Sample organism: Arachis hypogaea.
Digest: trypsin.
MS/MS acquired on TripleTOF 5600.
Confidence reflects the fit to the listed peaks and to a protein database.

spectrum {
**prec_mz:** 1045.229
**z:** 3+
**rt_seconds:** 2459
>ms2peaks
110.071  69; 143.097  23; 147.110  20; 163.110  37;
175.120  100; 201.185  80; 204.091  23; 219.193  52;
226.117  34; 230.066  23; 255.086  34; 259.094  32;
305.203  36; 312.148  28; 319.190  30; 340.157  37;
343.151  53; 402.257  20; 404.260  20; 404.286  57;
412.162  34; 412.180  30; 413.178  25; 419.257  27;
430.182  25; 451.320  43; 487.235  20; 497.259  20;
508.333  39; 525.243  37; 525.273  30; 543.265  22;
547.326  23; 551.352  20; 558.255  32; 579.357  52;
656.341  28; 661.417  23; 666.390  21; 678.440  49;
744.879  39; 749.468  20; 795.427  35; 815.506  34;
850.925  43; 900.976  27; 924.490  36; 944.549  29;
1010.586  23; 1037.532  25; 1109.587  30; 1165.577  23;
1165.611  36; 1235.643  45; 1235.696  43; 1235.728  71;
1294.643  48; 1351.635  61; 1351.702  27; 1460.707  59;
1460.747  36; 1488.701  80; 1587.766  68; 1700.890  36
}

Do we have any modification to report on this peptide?
Yes, this peptide carries an iTRAQ 8-plex tag on the N-terminus and an iTRAQ 8-plex tag on K23.

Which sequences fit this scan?
(itraq8)-VFDEELQEGHVLVVPQNFAVAGK(itraq8) (confidence 99%)

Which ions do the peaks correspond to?
* 110.071 = H immonium
* 340.157 = internal PQN
* 404.286 = b1
* 451.320 = y1
* 508.333 = y2
* 551.352 = b2
* 661.417 = y4-NH3
* 678.440 = y4
* 744.879 = b10^2
* 749.468 = y5
* 795.427 = b4
* 850.925 = b12^2
* 1010.586 = y7
* 1037.532 = b6
* 1165.611 = b7
* 1235.696 = y9
* 1294.643 = b8
* 1351.635 = b9
* 1488.701 = b10
* 1587.766 = b11
* 1700.890 = b12

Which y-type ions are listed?
y1, y2, y4, y5, y7 and y9.